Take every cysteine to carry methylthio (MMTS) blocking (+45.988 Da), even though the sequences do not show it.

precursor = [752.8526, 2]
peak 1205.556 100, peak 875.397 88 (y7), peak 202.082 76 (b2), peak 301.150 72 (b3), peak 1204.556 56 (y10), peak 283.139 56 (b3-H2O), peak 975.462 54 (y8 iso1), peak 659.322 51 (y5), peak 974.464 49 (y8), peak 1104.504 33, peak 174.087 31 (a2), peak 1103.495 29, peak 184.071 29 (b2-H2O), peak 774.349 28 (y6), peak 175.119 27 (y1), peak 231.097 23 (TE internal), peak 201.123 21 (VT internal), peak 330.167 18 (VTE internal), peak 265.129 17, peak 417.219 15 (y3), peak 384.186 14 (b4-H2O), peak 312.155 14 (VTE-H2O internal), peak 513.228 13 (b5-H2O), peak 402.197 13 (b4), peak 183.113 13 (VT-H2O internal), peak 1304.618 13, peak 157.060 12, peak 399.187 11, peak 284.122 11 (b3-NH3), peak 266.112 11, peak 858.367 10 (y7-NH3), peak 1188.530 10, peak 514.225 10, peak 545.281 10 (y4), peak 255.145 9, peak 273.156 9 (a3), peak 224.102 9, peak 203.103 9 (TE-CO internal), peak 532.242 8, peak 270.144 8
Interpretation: NSVTEVTDNQNQR
P(correct): 0.99
Also possible: none found
PTMs: none
Formula: C58H97N21O26
Matched intensity: 74%
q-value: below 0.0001
Species: Diaphorina citri
Neutral mass: 1503.691 Da

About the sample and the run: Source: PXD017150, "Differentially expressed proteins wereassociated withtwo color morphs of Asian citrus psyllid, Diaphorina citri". Material from Diaphorina citri was analysed. The study compares protein profiles of blue and non-blue (gray and yellow) color morphs of the Asian citrus psyllid, which differ in flight capacity and in how efficiently they transmit the Huanglongbing-associated bacterium. It also asks how infection with that bacterium changes the abundance of immunity-related proteins in each morph. Proteolytic enzyme: trypsin. Instrument = Q Exactive.